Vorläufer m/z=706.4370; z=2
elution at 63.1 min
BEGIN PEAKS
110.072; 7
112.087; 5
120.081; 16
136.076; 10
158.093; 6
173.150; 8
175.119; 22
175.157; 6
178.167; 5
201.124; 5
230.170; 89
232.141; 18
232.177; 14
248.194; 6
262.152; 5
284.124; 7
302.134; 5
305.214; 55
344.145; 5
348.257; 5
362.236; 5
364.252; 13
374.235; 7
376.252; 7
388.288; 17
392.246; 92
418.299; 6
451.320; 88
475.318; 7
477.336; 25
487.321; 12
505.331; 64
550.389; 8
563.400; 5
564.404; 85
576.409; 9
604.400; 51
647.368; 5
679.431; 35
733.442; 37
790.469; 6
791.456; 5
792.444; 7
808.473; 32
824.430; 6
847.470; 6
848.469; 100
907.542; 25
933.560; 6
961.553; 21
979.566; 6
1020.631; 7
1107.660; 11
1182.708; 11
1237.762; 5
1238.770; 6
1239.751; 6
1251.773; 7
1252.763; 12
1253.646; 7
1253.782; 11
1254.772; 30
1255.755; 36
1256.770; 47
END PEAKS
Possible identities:
#1 (tmtpro)-SIVEDLK(tmtpro) (99%)
Cleavages seen: 6 of 6
Protein match: Small ribosomal subunit protein RACK1z (RACK1A, O24456)
Residues: 267-273
Taxon: Arabidopsis thaliana
Peak identities: [(848.469, "b5"), (392.246, "b1"), (451.320, "y1"), (564.404, "y2"), (505.331, "b2"), (305.214, "cleaved tag"), (604.400, "b3"), (733.442, "b4"), (679.431, "y3"), (808.473, "y4"), (477.336, "a2"), (907.542, "y5"), (961.553, "b6"), (364.252, "a1"), (487.321, "b2-H2O"), (576.409, "a3"), (1020.631, "y6"), (790.469, "y4-H2O"), (933.560, "a6"), (344.145, "int(VED)")]

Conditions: Organism of origin: Arabidopsis thaliana. The study asks how autophagy contributes to acquired thermotolerance in Arabidopsis lacking the HSP70 co-chaperone FES1a. atg7 and atg7 fes1a seedlings were heat-acclimated, exposed to lethal heat stress and allowed to recover for 24 h, with unstressed seedlings as controls, in three biological replicates. Proteomes were compared by TMT quantitative proteomics. Sample details: material: seedlings; medium: MS solid medium. The digestion used trypsin. Run on Q Exactive HF, fragmented with HCD.